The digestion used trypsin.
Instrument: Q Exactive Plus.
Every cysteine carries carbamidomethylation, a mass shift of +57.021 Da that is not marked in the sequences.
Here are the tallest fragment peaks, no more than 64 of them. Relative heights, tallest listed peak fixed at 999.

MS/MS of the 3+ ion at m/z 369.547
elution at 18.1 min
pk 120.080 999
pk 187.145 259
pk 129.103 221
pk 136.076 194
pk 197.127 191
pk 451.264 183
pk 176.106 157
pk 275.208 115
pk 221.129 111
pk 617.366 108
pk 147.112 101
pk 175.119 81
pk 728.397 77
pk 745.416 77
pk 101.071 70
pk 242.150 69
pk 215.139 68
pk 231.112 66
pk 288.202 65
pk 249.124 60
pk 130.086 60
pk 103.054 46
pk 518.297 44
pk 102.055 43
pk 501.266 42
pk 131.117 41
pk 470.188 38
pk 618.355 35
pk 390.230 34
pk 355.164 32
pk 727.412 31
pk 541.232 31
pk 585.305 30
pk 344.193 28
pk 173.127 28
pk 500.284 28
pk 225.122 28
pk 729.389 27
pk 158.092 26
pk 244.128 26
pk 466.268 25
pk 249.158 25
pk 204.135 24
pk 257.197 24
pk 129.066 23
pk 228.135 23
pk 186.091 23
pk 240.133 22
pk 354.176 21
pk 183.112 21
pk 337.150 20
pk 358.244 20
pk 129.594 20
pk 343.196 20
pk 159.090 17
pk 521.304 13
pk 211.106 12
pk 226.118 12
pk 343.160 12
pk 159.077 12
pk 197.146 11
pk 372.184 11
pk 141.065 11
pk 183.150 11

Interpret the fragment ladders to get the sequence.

The precursor is at m/z 369.547, its charge is 3+, and its neutral mass is 1105.619 Da.

y series (read from the C-terminus; start 19.018, water plus a proton):
y1 147.112: +128.094 = K
y2 275.208: +128.096 = K
y3 390.230: +115.022 = D
y4 518.297: +128.067 = Q
y5 617.366: +99.069 = V
y6 745.416: +128.050 = Q
Spacing between the final y ion and MH+: 361.21 = a gap, not read here

Sequence with mass gaps: {361.21}QVQDKK.

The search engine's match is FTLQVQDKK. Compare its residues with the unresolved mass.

FTL weighs 361.200, for the gap of 361.21.
Calculated mass 1105.613 Da; observed 1105.619 Da.

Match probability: 99%
Interpreted peaks: {"101.071": "Q immonium", "120.080": "F immonium", "129.103": "y_1-H2O", "129.594": "y_2-NH3++", "130.086": "y_1-NH3", "147.112": "y_1", "187.145": "int TL-CO", "197.127": "int TL-H2O", "215.139": "int TL", "221.129": "a_2", "228.135": "int QV", "231.112": "b_2-H2O", "242.150": "int LQ", "244.128": "int DK", "249.124": "b_2", "257.197": "y_2-H2O", "275.208": "y_2", "343.160": "int VQD", "343.196": "int TLQ", "344.193": "b_3-H2O", "390.230": "y_3", "500.284": "y_4-H2O", "501.266": "y_4-NH3", "518.297": "y_4", "617.366": "y_5", "727.412": "y_6-H2O", "728.397": "y_6-NH3", "745.416": "y_6"}